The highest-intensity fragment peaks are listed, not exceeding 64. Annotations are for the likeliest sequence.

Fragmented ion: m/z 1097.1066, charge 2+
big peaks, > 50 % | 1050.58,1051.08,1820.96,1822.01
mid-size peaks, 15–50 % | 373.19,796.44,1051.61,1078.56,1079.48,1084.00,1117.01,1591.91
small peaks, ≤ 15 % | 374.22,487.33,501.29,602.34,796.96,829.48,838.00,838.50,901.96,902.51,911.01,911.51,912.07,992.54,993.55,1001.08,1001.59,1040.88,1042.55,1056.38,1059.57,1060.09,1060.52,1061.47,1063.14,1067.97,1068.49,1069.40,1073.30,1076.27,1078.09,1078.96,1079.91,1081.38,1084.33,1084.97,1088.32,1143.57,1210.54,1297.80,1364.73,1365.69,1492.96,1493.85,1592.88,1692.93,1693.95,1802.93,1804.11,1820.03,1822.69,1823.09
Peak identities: 373.19 is y4, 501.29 is y5, 602.34 is y6, 829.48 is y8, 1056.38 is y10, 1143.57 is y11, 1050.58 is b7, 1364.73 is b10, 1492.96 is b11, 1591.91 is b12, 1692.93 is b13, 1820.96 is b14, 1802.93 is b14-H2O, 1088.32 is parent-H2O(2+), 374.22 is y4 M+1, 1365.69 is b10 M+1, 1493.85 is b11 M+1, 1592.88 is b12 M+1, 1693.95 is b13 M+1, 1822.01 is b14 M+1
Sequence: [+304.2054]-LLDFGSLSNLQVTQPTVG (confidence 90%)
Modified residues: an iTRAQ 8-plex tag on the N-terminus
Molecular formula: C91[13C]7H161N24[15N]O31
Intensity explained: 45%
Bond coverage: 7 of 17
Source protein: Small ribosomal subunit protein eS17 (RPS17, P08708)
Species: Homo sapiens
Measured neutral mass: 2192.199 Da
Termini: one end was not made by the enzyme
Residues the ladder does not order: L1-L7, N9-L10, P15-G18

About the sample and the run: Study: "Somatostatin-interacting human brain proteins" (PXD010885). organism=Homo sapiens. Recorded for this sample: material: brain frontal lobe extract; clinical group: non-dementia postmortem; extract: streptavidin affinity capture eluate with biotinylated somatostatin peptide baits; mixed baits: SST28, SST14, SST14Δ7–10 control. The enzyme used for digestion was trypsin. The peptide ions were fragmented by CID; the mass spectrometer was Orbitrap Fusion ETD. Low-resolution MS/MS; allow 0.5 m/z on fragment masses.